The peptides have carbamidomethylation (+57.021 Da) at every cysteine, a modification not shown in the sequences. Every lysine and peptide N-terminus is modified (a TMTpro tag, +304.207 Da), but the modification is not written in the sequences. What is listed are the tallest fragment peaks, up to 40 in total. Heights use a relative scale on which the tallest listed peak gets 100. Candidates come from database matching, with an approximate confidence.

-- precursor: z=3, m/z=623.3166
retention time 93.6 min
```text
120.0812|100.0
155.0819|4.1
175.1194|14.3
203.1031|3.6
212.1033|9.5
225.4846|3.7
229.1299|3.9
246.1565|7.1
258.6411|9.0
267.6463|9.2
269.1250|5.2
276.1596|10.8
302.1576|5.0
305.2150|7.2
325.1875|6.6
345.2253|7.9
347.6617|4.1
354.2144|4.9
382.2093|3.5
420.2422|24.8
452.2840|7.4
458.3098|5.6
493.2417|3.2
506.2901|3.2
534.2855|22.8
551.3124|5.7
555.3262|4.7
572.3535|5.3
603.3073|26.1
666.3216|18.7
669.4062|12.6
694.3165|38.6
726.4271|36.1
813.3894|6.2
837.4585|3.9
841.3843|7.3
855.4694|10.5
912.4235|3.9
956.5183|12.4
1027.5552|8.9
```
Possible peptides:
* DNCFATEGPNLVAR | 99%
Chemical formula: C73[13C]7H127N21[15N]2O26S
Theoretical neutral mass: 1866.9219 Da
Error: +3.3 ppm
Bonds covered: 13 of 13
From protein: Albumin (Alb, P02770)
Residues: 589-602
Residues the ladder does not order: none
Marked peaks:
120.0812: imm F
694.3165: b3
726.4271: y7
420.2422: b1
534.2855: b2
666.3216: a3
175.1194: y1
669.4062: y6
956.5183: y9
855.4694: y8
212.1033: internal-PN
1027.5552: y10
345.2253: y3
841.3843: b4
305.2150: cleaved tag
246.1565: y2
325.1875: internal-PNL
813.3894: a4
458.3098: y4
572.3535: y5
269.1250: internal-GPN
555.3262: y5-NH3
155.0819: internal-GP
912.4235: b5
229.1299: y2-NH3
837.4585: y8-H2O
382.2093: internal-GPNL
506.2901: a2

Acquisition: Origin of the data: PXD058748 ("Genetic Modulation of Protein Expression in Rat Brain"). The sample was sourced from Rattus norvegicus. Recorded for this sample: material: whole brain. Digestion enzyme: trypsin. The instrument in this experiment was Orbitrap Fusion; ions were fragmented by HCD.